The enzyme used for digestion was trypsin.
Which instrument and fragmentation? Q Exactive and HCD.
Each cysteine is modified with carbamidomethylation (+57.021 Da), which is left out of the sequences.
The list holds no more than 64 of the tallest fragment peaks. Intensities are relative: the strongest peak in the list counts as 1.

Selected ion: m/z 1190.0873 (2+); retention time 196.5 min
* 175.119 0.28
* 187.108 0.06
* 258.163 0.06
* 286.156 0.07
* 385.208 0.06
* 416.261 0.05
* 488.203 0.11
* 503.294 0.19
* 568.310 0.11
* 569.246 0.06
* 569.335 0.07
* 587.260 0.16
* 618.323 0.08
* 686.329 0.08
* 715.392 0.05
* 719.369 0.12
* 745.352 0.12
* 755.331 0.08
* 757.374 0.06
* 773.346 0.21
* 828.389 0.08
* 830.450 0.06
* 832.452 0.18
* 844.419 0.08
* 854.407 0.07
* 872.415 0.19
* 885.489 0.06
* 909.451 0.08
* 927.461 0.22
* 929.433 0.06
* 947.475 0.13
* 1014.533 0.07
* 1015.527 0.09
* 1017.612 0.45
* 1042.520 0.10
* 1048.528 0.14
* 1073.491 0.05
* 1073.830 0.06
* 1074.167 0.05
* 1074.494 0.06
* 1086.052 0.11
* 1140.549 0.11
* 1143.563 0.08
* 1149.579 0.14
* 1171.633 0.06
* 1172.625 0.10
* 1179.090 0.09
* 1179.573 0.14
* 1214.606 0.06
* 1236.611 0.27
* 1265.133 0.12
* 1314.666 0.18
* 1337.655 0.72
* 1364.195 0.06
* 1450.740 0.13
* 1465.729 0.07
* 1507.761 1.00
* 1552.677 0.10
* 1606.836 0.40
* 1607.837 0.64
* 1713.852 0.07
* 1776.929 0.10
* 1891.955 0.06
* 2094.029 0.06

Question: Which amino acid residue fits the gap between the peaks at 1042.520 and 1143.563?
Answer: The gap is 101.043, which matches threonine (T), residue mass 101.048.

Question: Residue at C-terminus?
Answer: It is arginine (R).

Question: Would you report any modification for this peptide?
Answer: Yes, the following: deamidation on N3.

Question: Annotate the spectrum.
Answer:
- y1, 175.119
- a2, 258.163
- b2, 286.156
- int. DGLV, 385.208
- y4, 416.261
- y5, 503.294
- y6, 618.323
- y7, 719.369
- a7, 745.352
- b7-H2O, 755.331
- b7, 773.346
- y8, 832.452
- a8, 844.419
- b8-H2O, 854.407
- b8, 872.415
- b9, 929.433
- y9, 947.475
- a10, 1014.533
- b10, 1042.520
- y10, 1048.528
- y22 2+, 1140.549
- b11, 1143.563
- y11, 1149.579
- y12, 1236.611
- y13, 1337.655
- y14, 1450.740
- y15, 1507.761
- y16, 1606.836
- y16 13C, 1607.837
- y18, 1776.929
- y19, 1891.955
- y21, 2094.029

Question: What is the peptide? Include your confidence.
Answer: VWN[Deamidated]SDGLVGITSTTDLTDSGLAR
Match confidence: highly likely
Other contenders: -

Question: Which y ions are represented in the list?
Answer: y1, y4, y5, y6, y7, y8, y9, y10, y11, y12, y13, y14, y15, y16, y18, y19, y21 and y22.

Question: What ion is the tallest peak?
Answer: For m/z 1507.761, the assignment is y15: the last 15 residues (GITSTTDLTDSGLAR), charge 1+.

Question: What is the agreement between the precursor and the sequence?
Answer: The deviation from the calculated m/z of 1190.0874 is 0.0 ppm.